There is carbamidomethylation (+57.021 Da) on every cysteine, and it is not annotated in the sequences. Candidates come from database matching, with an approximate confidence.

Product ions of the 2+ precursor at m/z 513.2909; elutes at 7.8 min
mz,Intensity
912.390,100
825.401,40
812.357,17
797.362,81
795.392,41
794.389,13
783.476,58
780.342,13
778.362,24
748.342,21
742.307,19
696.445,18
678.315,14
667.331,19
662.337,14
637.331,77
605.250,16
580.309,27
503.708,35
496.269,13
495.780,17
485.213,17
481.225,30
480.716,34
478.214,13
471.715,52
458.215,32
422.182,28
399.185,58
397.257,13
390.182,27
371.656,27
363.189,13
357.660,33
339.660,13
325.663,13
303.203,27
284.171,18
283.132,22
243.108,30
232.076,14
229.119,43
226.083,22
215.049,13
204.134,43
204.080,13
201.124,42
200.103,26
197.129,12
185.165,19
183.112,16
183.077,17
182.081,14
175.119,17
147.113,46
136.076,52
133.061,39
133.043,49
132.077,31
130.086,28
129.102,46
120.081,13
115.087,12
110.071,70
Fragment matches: 110.071 imm H; 129.102 y1-18; 130.086 y1-17; 147.113 y1; 226.083 b2-17; 243.108 b2; 284.171 y2; 397.257 y3; 696.445 y6; 783.476 y7
Interpretation: NQSSLVLHK - almost certain, 98%
Modifications: none; Elemental formula: C44H76N14O14; Calculated monoisotopic mass: 1024.5665 Da; Intensity explained: 19%; Backbone bonds with an ion: 5 of 8; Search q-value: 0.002; Order not fixed by the main ion series: N1-Q2, S4-V6

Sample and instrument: Species of origin: Scophthalmus maximus. Conditions of this sample: material: liver lipid droplets; time: 48 hours post-injection; treatment: PBS injection (control). Protease for the digest: trypsin. The mass spectrometer used was Q Exactive HF, with HCD as the fragmentation method.